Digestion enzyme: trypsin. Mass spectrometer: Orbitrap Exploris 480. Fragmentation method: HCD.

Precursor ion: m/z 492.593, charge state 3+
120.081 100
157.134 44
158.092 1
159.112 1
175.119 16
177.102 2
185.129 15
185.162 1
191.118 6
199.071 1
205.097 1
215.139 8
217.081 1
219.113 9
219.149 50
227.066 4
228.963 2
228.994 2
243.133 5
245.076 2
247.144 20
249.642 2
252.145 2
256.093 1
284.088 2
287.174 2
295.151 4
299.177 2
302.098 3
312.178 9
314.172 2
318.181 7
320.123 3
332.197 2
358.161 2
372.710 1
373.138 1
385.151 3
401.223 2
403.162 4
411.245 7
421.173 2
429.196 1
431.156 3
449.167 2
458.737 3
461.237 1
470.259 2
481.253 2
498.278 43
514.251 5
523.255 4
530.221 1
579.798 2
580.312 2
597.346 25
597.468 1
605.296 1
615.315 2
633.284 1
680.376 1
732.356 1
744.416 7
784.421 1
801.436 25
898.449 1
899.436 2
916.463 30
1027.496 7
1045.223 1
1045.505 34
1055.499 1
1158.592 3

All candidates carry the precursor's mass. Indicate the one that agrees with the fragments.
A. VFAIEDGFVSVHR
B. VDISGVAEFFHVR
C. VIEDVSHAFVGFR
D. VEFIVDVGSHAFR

The answer is A, VFAIEDGFVSVHR. The counts of b and y ions that match are 21 for A, 2 for B, 1 for C and 1 for D.

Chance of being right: 99%
Fragment annotation: immonium F at 120.081; AI-CO internal at 157.134; y(1)-NH3 at 158.092; y(1) at 175.119; GF-CO internal at 177.102; AI internal at 185.129; FA-CO internal at 191.118; GF internal at 205.097; IE-CO internal at 215.139; ED-CO internal at 217.081; FA internal at 219.113; a(2) at 219.149; ED-H2O internal at 227.066; IE internal at 243.133; ED internal at 245.076; b(2) at 247.144; y(4)++ at 249.642; EDG-H2O internal at 284.088; y(2)-NH3 at 295.151; y(5)++ at 299.177; EDG internal at 302.098; y(2) at 312.178; AIE internal at 314.172; b(3) at 318.181; DGF internal at 320.123; FAI internal at 332.197; IED internal at 358.161; y(6)++ at 372.710; y(7)++ at 401.223; y(3) at 411.245; AIED internal at 429.196; EDGF internal at 449.167; y(8)++ at 458.737; FAIE internal at 461.237; y(4)-NH3 at 481.253; y(4) at 498.278; y(9)-H2O++ at 514.251; y(9)++ at 523.255; y(10)++ at 579.798; y(5) at 597.346; y(11)++ at 615.315; b(7) at 732.356; y(6) at 744.416; y(7) at 801.436; y(8)-H2O at 898.449; y(8)-NH3 at 899.436; y(8) at 916.463; y(9)-H2O at 1027.496; y(9) at 1045.505; y(10) at 1158.592